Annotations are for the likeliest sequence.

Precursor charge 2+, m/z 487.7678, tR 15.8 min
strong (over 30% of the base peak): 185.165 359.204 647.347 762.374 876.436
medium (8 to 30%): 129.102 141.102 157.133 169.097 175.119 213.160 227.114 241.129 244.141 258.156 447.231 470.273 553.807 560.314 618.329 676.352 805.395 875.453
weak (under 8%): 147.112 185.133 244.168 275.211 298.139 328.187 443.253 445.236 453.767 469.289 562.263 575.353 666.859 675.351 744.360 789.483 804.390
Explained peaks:
175.119: y1
185.165: a2
213.160: b2
244.141: y2-H2O
328.187: b3
447.231: y4
560.314: y5
647.347: y6
744.360: y7-H2O
762.374: y7
875.453: y8
Best hit: VLDSLANSR (0.99)
Modifications: none; Chemical formula: C40H71N13O15; Calculated mass: 973.5193 Da; Backbone bonds with an ion: 6 of 8; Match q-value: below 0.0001; Protein match: Peptidase C39-like domain-containing protein (Amuc_0690, B2UPZ2); Location: 281-289; Organism: Akkermansia muciniphila; Measured neutral mass: 973.521 Da

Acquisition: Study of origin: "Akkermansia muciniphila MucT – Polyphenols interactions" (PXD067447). The biological source of the sample is Akkermansia muciniphila ATCC BAA-835. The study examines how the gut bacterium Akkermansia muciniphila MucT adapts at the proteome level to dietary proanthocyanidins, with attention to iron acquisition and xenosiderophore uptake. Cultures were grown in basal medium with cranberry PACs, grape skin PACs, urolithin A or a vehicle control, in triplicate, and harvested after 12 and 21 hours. Recorded for this sample: strain: MucT (ATCC BAA-835); material: cells; medium: basal medium; treatment: vehicle control; time: 21 h. Proteins were proteolysed with trypsin. Instrument and fragmentation method: Orbitrap Exploris 480, HCD.